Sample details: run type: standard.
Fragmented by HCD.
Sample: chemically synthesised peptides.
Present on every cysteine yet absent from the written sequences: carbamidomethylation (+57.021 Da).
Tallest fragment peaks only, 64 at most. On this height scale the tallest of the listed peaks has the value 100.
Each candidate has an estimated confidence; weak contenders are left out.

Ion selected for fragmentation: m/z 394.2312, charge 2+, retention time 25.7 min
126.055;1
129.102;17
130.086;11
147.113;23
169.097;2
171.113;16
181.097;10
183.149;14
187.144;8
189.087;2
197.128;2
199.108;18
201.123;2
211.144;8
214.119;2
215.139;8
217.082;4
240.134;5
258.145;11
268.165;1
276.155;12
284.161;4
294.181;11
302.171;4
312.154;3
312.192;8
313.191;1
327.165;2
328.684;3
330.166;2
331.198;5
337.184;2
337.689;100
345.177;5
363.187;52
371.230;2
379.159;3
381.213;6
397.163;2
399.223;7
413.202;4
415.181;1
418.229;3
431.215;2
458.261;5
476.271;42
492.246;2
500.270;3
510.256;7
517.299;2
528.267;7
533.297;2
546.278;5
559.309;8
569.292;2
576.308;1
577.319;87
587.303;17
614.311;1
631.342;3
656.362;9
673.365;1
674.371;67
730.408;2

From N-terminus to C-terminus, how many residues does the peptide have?
Its length is 7 residues.

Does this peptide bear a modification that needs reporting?
No.

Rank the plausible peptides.
LPTLSEK [confident, 99%]

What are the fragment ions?
147.113 y1, 276.155 y2, 363.187 y3, 476.271 y4, 577.319 y5, 674.371 y6, 337.689 y6^2+, 211.144 b2, 312.192 b3, 129.102 y1-18, 130.086 y1-17, 258.145 y2-18, 345.177 y3-18, 458.261 y4-18, 559.309 y5-18, 656.362 y6-18, 328.684 y6-18^2+, 294.181 b3-18, 183.149 a2, 171.113 int PT-28, 181.097 int PT-18, 187.144 int TL-28, 189.087 int SE-28, 197.128 int TL-18, 199.108 int PT, 201.123 int LS, 215.139 int TL, 217.082 int SE, 284.161 int TLS-18, 302.171 int TLS, 312.154 int LSE-18, 330.166 int LSE, 399.223 int PTLS, 431.215 int TLSE, 528.267 int PTLSE

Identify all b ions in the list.
b2 and b3.

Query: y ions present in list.
y1, y2, y3, y4, y5 and y6.

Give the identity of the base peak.
At m/z 337.689 the ion is y6^2+, which denotes the last 6 residues (PTLSEK), charge 2+.

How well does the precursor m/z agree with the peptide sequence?
A theoretical m/z of 394.2316 puts the error at -1.1 ppm.